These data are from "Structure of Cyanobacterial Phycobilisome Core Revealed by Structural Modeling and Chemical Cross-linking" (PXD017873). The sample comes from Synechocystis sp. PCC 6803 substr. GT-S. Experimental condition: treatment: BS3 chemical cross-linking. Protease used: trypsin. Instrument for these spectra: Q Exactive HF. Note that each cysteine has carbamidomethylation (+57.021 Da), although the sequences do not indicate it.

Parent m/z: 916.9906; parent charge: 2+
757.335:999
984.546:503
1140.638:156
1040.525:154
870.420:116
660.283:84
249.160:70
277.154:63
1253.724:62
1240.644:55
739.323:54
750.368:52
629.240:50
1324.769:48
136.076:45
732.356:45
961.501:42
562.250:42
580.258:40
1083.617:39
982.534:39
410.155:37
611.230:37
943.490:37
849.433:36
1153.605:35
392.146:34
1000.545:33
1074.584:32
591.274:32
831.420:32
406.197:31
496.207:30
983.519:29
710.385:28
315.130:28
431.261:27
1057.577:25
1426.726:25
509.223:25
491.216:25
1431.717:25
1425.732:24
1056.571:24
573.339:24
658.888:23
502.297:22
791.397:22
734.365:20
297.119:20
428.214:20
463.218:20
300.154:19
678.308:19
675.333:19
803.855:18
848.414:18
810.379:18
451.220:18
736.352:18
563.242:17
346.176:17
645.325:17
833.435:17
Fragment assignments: no assignments
Peptide matches: none found